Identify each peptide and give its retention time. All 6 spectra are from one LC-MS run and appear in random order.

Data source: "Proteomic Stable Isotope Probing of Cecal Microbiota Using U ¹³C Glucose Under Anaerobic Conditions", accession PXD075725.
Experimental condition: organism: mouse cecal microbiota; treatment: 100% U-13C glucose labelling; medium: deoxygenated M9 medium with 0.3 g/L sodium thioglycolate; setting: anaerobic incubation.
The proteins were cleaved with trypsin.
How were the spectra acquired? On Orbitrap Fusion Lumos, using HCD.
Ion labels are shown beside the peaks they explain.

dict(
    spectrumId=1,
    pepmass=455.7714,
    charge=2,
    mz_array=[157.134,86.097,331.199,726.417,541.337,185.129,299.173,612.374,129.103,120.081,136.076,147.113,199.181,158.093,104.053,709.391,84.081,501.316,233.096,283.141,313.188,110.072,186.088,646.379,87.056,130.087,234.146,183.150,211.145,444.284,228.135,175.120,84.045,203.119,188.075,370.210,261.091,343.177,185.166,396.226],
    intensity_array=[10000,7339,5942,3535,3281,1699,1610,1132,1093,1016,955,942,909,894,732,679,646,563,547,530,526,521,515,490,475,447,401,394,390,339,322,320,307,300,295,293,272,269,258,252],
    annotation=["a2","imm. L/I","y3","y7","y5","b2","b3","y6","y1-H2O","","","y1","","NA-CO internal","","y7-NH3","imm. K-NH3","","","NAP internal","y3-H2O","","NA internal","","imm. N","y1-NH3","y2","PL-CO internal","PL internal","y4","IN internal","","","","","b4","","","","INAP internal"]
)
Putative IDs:
  AINAPLPSK: 99%
Retention time: 16.5 min

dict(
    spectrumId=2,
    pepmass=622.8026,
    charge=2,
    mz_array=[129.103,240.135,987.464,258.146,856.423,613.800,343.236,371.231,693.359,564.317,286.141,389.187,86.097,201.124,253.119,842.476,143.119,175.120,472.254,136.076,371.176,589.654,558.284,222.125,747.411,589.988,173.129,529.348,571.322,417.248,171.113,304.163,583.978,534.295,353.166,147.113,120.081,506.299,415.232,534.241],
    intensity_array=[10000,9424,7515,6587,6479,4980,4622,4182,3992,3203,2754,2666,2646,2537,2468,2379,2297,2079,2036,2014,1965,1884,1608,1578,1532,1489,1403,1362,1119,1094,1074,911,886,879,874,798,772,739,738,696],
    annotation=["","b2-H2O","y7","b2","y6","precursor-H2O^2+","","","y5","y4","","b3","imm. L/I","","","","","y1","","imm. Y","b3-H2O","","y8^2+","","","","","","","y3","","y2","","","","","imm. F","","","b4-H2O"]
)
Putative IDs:
  EKMYEFLER: 99%
Retention time: 33.6 min

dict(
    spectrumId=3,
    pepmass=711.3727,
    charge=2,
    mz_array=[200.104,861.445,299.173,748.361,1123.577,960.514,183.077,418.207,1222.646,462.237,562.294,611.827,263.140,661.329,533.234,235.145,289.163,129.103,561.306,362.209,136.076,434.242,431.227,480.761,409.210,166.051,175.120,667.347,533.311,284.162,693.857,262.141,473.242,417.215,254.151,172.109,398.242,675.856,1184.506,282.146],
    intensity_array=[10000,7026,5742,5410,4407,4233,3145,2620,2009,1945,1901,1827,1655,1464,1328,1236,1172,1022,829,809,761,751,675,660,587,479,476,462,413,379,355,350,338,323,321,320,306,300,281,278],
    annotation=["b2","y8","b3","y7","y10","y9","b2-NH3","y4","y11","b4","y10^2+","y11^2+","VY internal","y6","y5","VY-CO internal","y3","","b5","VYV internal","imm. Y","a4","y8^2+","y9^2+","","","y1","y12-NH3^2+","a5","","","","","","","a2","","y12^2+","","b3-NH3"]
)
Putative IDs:
  AQVYVLSKDEGGR: 99%
Retention time: 15.4 min

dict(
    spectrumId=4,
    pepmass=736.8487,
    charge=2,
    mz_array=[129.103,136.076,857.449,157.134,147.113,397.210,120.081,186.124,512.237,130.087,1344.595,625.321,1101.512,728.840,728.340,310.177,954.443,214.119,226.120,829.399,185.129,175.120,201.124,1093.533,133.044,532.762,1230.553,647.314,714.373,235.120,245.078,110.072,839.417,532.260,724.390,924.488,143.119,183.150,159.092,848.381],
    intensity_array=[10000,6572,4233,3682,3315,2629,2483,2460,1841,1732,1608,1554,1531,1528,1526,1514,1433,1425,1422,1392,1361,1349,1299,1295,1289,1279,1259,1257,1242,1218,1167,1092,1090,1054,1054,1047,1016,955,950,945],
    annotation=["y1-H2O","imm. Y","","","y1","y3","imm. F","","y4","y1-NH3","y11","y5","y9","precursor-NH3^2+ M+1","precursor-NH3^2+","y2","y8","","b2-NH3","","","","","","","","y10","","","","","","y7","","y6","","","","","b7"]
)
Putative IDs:
  KNEFDDVLDSYK: 99%
Retention time: 44.9 min

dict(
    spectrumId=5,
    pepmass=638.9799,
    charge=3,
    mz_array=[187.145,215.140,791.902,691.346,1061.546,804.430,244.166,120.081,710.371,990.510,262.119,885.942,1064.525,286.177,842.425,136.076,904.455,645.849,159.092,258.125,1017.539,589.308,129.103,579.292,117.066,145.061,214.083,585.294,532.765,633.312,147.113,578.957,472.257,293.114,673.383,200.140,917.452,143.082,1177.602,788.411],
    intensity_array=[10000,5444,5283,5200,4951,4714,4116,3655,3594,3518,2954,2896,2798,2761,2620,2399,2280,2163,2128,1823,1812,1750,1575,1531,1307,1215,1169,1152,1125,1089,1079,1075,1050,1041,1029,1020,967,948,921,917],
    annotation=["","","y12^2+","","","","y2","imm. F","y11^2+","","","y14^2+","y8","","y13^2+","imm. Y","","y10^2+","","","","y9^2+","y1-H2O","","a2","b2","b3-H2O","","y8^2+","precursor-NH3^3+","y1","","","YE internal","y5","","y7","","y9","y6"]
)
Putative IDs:
  GSSTYELIFEDC(cam)RIPK: 99%
Likely co-fragmented peptide: TLAWLSMQTPK, 2+, precursor 638.34. Ions: 215.14 (b2) | 286.18 (b3) | 472.26 (b4) | 691.35 (y6) | 804.43 (y7) | 990.51 (y8) | 1061.55 (y9)
Retention time: 55.4 min

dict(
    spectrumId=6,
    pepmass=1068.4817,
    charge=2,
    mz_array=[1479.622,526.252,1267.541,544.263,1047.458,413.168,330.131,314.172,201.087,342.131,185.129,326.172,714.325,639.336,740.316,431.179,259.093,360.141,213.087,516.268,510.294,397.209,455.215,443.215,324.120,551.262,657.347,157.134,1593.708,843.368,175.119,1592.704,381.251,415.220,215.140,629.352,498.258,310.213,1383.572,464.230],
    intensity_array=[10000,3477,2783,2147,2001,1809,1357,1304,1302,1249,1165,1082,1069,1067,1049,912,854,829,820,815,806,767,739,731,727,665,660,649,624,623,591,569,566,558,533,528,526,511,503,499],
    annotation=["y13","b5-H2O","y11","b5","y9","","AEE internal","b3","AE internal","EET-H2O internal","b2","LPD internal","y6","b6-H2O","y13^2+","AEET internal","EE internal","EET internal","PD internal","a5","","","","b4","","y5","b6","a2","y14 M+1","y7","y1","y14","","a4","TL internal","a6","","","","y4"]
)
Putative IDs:
  IAEETLPDGYGFEYSGMTR: 99%
Retention time: 59.7 min